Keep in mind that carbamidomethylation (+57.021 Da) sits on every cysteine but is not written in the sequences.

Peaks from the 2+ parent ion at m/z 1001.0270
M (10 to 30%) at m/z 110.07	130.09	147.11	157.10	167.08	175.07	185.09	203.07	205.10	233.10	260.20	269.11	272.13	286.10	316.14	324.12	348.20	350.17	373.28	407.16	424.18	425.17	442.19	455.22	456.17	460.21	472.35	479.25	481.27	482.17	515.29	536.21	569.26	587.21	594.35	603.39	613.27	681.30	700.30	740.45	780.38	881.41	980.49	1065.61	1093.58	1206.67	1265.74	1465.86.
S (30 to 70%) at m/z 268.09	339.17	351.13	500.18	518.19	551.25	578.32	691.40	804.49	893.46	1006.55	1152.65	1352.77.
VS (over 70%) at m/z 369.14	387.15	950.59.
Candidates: {"DSTTMLSISDPIHMVLIK": 0.99}
Elemental formula: C87H149N21O28S2; Explained intensity: 47%; Bonds covered: 13 of 17; Protein: Centrosomal protein of 76 kDa (CEP76, Q8TAP6); Observed mass: 2000.039 Da; Stretches of unproven order: D1-S2, T3-M5, P11-I12
Annotated peaks:
imm(H): 110.07
y1-NH3: 130.09
y1: 147.11
a2: 175.07
b2: 203.07
y2: 260.20
b3-H2O: 286.10
int(PIH): 348.20
y3: 373.28
b4-H2O: 387.15
y4: 472.35
int(PIHM): 479.25
int(IHMV): 481.27
b5-H2O: 518.19
b5: 536.21
int(PIHMV): 578.32
y5: 603.39
int(PIHMVL): 691.40
y6: 740.45
y8: 950.59
y9: 1065.61
y10: 1152.65
y11: 1265.74
y12: 1352.77
y13: 1465.86

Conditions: Source species: Homo sapiens. Fragmentation was done with HCD.